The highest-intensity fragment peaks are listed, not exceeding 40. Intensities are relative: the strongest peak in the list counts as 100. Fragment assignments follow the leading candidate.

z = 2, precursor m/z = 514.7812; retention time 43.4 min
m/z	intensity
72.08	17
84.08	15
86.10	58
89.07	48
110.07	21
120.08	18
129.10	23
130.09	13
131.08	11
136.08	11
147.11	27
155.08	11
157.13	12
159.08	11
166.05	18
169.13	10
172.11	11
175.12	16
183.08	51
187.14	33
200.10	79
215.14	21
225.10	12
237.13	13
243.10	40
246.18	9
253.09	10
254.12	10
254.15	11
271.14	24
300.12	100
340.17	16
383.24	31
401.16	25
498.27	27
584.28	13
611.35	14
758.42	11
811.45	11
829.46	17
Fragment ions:
147.11: y1+
246.18: y2+
383.24: y3+
498.27: y4+
611.35: y5+
758.42: y6+
829.46: y7+
200.10: b2+
271.14: b3+
129.10: y1-H2O+
130.09: y1-NH3+
183.08: b2-NH3+
254.12: b3-NH3+
172.11: a2+
225.10: int(N(+0.98)H-CO)
237.13: int(HV)
253.09: int(N(+0.98)H)
72.08: Imm-V
84.08: Imm-K-NH3
86.10: Imm-L/I
110.07: Imm-H
120.08: Imm-F
Match: AQAFLN(+0.98)HVK (0.99)
Calculated monoisotopic mass: 1027.5451 Da; Precursor mass error: +2.7 ppm; Species: Caenorhabditis elegans; Precursor neutral mass: 1027.548 Da; Residues whose order the peaks leave open: A1-Q2

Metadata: The study covers Caenorhabditis elegans and Homo sapiens. Proteolysis was carried out with trypsin. Measured on Q Exactive HF (HCD).